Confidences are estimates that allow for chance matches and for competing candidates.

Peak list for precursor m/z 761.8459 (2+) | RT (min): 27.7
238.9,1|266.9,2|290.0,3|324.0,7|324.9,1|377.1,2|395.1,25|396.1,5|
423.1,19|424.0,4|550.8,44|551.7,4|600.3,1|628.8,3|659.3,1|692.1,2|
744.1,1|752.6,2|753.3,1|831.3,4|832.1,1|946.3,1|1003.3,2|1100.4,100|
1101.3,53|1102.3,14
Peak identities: 659.3 y5, 831.3 y7 +GD, 1100.4 y10 +PGD, 550.8 y10++, 628.8 y12++ +GV, 266.9 b2 +YC, 324.0 b3 +G, 423.1 b4 +V, 692.1 b7 +PGD, 238.9 a2, 395.1 a4, 752.6 p-H2O++, 424.0 b4 isotope, 832.1 y7 isotope, 1101.3 y10 isotope
Hits: {"YCGVPGDGDEELLR": "99%"}
PTMs: none; Precursor error: +0.2 ppm; From protein: Protein AMBP (AMBP, P02760); Termini: one end was not made by the enzyme

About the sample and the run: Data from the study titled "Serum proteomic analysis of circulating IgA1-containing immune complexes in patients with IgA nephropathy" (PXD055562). The sample was prepared from Homo sapiens. Peptides were produced with trypsin as the protease. MS instrument: LTQ Orbitrap Velos. MS2 resolution: low (0.5 m/z tolerance).